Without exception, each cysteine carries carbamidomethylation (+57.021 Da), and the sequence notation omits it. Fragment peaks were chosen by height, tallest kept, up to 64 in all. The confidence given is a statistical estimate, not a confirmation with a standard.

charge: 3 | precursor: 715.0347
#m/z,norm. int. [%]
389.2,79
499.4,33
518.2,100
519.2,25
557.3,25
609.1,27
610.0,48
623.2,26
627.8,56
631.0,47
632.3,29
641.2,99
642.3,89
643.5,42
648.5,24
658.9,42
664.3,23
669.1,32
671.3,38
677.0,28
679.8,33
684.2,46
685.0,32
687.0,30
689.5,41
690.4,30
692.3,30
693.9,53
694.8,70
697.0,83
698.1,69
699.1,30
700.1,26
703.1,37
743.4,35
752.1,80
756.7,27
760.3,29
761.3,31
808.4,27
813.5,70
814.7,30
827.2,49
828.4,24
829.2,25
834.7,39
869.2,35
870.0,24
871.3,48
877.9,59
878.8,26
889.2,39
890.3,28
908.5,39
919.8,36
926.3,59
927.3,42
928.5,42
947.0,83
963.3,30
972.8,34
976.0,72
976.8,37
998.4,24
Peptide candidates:
1. TVQQALGEVAQEEELETLR (firm)
Molecular formula: C90H151N25O35 | Calculated monoisotopic mass: 2142.0804 Da | Mass error: +0.9 ppm | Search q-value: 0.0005
Peak labels:
389.2  y(3)
499.4  b(10)^2
518.2  y(4)
519.2  y(4) M+1
609.1  y(10)^2
623.2  b(6)-H2O
627.8  b(12)^2
631.0  y(5)
641.2  b(6)
658.9  y(11)^2
692.3  b(13)^2
752.1  y(13)^2
756.7  b(14)^2
760.3  y(6)
808.4  y(14)^2
813.5  b(15)^2
827.2  b(8)
828.4  b(8) M+1
877.9  b(16)^2
889.2  y(7)
890.3  y(7) M+1
926.3  b(9)
927.3  b(9) M+1
928.5  b(17)^2

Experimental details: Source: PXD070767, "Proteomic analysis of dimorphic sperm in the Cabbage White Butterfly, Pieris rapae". Material from Pieris rapae rapae was analysed. Recorded for this sample: health: wild-caught adult male. The protein sample was treated with trypsin for digestion. The mass spectrometer used was Orbitrap Fusion Lumos, with CID as the fragmentation method. Fragments were measured at unit resolution, so match them within 0.5 m/z.